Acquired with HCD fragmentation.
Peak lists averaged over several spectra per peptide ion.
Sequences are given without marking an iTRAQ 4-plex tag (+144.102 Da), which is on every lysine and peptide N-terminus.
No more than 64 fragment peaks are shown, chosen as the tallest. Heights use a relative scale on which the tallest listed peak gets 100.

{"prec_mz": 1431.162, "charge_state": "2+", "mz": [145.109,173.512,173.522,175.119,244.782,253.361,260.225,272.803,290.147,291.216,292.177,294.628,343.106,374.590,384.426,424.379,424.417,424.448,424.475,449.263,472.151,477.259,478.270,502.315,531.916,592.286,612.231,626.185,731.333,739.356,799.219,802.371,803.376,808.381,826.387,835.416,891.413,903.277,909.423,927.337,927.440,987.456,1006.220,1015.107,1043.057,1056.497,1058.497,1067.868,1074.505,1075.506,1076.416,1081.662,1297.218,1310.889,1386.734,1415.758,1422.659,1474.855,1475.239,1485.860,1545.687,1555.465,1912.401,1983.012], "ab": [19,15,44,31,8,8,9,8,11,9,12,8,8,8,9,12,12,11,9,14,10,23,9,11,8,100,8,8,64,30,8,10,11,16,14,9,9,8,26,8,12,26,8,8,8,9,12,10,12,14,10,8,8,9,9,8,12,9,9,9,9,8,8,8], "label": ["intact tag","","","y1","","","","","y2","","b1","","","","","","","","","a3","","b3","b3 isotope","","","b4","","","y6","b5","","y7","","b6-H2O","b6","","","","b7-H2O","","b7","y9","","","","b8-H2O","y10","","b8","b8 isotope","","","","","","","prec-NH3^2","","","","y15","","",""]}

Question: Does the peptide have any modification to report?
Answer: The answer is no.

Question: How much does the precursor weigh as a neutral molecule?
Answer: That works out to 2860.309 Da: (m/z − 1.00728) × 2.

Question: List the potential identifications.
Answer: FGQDFSTFLEAGVEMAGQAPSQEDR
Probability correct: 0.99

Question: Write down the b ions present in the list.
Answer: b1, b3, b4, b5, b6, b7 and b8.